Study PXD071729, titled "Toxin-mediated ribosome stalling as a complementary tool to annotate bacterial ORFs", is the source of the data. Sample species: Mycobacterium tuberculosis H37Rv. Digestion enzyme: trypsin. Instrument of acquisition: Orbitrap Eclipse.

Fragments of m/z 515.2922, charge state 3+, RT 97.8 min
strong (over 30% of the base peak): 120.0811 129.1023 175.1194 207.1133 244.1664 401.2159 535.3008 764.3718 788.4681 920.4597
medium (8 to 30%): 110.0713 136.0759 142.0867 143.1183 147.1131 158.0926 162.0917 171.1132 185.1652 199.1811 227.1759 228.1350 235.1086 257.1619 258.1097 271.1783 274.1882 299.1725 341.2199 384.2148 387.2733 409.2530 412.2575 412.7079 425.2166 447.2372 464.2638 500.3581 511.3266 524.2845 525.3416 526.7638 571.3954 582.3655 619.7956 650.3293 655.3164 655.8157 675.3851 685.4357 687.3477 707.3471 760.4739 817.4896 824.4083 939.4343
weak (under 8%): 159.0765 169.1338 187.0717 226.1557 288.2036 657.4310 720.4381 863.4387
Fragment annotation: 764.3718 -> y7, 175.1194 -> y1, 535.3008 -> y4, 920.4597 -> y9, 199.1811 -> a2, 707.3471 -> y6, 274.1882 -> y2, 299.1725 -> int VGAA, 227.1759 -> b2, 650.3293 -> y5, 464.2638 -> y3, 341.2199 -> int LVGA, 525.3416 -> b6, 228.1350 -> int VGA, 447.2372 -> y3-NH3, 158.0926 -> y1-NH3, 257.1619 -> y2-NH3, 863.4387 -> y8
Candidates, best first:
1. LLVGAAVGVGGDAW[Trp->Kynurenin]VR 90%
Mods: oxidation to kynurenine on W14
Chemical formula: C69H114N20O20
Calculated mass: 1542.8518 Da
Source protein: Inosine-5'-monophosphate dehydrogenase (guaB, P9WKI7)
Residues: 253-268
Protein's organism: Mycobacterium tuberculosis
Observed mass: 1542.855 Da
Order taken from the database: V3-A6